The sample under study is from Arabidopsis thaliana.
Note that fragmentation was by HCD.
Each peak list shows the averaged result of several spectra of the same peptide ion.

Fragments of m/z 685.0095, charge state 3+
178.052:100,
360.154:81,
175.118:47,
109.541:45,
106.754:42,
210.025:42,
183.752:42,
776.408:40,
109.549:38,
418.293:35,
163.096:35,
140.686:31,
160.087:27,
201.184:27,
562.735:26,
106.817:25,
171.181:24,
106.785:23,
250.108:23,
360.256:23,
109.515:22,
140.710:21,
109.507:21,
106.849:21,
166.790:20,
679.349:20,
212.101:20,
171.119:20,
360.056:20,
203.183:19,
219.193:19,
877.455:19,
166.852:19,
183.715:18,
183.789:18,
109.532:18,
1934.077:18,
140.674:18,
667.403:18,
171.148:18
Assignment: (+304.21)-LNTDESPN(+0.98)TPGQYGVR
Confidence: low, 55%
Runners-up: (+304.21)-LN(+0.98)TDESPNTPGQYGVR [very low, 30%]
The peaks do not settle the modification site.
Species: Arabidopsis thaliana
Annotated peaks (best match):
  175.118 y1
  418.293 b1
  679.349 y6
  776.408 y7
  877.455 b5